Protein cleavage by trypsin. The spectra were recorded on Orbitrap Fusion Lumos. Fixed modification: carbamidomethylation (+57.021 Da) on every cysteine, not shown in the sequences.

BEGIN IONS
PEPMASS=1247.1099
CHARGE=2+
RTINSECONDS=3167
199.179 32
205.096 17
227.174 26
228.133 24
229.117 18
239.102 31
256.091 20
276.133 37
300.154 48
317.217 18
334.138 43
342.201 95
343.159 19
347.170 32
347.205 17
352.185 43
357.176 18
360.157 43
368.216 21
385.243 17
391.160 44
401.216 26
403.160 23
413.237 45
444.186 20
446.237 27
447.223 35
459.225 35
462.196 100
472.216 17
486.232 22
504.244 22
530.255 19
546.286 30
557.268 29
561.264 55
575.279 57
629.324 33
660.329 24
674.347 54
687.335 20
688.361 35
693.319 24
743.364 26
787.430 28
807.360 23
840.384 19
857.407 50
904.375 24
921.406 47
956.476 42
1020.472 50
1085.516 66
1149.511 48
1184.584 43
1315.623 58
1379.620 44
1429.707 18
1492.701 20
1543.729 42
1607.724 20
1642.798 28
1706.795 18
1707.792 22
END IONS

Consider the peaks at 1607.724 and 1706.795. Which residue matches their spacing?
Observed 99.071, residue mass 99.068, matched to valine (V).

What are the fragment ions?
317.217  y3
546.286  y5
693.319  y6
807.360  y7
921.406  y8
1020.472  y9
1149.511  y10
1379.620  y12
1492.701  y13
1607.724  y14
1706.795  y15
227.174  b2
342.201  b3
413.237  b4
688.361  b7
787.430  b8
629.324  y6-CH4SO
743.364  y7-CH4SO
857.407  y8-CH4SO
904.375  y8-NH3
956.476  y9-CH4SO
1085.516  y10-CH4SO
1184.584  y11-CH4SO
1315.623  y12-CH4SO
1543.729  y14-CH4SO
1642.798  y15-CH4SO
199.179  a2
385.243  a4
228.133  int GAV
276.133  int AFG
300.154  int IDA
334.138  int DAF
343.159  int EVN
347.170  int AFGA
360.157  int DIM
391.160  int DAFG
447.223  int IDAF
459.225  int VDIM
1707.792  y15 isotope

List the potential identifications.
IIDAFGAVVDIMVEVNNM[+15.9949]NDAVK
How sure: 99%

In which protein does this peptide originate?
UDP-N-acetylmuramoylalanine--D-glutamate ligase (murD, A5FIY1), residues 380 to 402.

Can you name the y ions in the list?
y3, y5, y6, y7, y8, y9, y10, y12, y13, y14 and y15.

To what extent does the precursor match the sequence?
A theoretical m/z of 1247.1218 puts the error at -9.6 ppm.